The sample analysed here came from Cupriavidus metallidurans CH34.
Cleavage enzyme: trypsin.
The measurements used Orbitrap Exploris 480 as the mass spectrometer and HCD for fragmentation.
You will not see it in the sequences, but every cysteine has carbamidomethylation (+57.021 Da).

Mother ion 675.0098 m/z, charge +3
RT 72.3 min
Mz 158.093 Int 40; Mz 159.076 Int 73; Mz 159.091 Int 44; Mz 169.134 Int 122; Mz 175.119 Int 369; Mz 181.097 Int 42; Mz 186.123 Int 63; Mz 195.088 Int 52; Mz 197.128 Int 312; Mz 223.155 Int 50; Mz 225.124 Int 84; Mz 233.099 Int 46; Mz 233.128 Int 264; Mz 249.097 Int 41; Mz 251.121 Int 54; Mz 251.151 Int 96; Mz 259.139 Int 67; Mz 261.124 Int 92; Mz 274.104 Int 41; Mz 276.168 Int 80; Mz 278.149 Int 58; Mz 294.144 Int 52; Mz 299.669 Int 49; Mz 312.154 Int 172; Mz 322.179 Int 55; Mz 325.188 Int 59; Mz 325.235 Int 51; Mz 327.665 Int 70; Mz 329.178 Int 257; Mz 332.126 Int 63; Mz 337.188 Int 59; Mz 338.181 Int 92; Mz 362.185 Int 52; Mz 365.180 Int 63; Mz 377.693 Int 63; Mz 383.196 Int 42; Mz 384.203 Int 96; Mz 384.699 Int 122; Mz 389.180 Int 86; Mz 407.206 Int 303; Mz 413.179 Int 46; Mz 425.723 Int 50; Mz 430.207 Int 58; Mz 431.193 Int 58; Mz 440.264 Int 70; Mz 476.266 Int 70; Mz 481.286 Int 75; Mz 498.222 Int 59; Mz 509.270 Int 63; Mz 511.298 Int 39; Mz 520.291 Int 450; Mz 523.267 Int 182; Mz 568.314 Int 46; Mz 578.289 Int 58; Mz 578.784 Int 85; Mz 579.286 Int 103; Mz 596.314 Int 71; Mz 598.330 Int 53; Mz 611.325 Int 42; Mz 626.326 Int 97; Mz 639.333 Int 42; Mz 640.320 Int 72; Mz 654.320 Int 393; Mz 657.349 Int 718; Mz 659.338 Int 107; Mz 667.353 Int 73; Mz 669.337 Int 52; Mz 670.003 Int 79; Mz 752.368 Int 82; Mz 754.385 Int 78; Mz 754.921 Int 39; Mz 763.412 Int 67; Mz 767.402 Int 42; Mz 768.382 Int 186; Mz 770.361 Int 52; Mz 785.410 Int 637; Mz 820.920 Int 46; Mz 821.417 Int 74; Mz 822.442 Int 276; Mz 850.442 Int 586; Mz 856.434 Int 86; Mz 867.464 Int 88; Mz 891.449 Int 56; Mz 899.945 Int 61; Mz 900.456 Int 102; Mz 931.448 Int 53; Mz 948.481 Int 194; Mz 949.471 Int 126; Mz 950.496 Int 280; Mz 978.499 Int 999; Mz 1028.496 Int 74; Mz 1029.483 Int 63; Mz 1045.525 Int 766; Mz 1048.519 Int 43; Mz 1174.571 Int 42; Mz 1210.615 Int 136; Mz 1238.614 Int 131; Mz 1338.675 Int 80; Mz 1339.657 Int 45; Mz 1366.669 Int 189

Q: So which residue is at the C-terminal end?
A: The residue is arginine (R).

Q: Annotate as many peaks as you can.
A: y1 +R 175.119; y2 +T 276.168; y3 +M 407.206; y4 +L 520.291; y5 +H 657.349; y5^2 329.178; y6 +Q 785.410; y7 +Y 948.481; y8 +P 1045.525; y8^2 523.267; y12^2 763.412; y13^2 +D 820.920; y14^2 +A 856.434; y15^2 +S 899.945; b2 +[Gln->pyro-Glu]-QL 225.124; b3 +S 312.154; b4 +A 383.196; b5 +D 498.222; b6 +R 654.320; b6^2 327.665; b8 +PV 850.442; b8^2 425.723; b9 +Q 978.499; b11 +PY 1238.614; b12 +Q 1366.669; b13^2 +H 752.368; y1-NH3 158.093; y2-NH3 259.139; y5-H2O 639.333; y5-NH3 640.320; y6-H2O 767.402; y6-NH3 768.382; y6-H2O^2 384.203; y6-NH3^2 384.699; y7-NH3 931.448; y8-NH3 1028.496; y9-H2O^2 578.289; y9-NH3^2 578.784; y15-NH3^2 891.449; b3-H2O 294.144; b4-H2O 365.180; a2 197.128; a6 626.326; a8 822.442; a11 1210.615; a12 1338.675; precursor-NH3^3 669.337; internal SA 159.076; internal HL-CO 223.155; internal PY-CO 233.128; internal HL 251.151; internal PY 261.124; internal SAD 274.104; internal PVQ 325.188; internal QPY 389.180; internal SADR 430.207; internal RPVQ 481.286; internal PYQHLM 770.361; y9-NH3^2 iso1 579.286; y13^2 iso1 821.417

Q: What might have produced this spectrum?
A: [Gln->pyro-Glu]-QLSADRPVQPYQHLMTR
Estimated probability: 0.99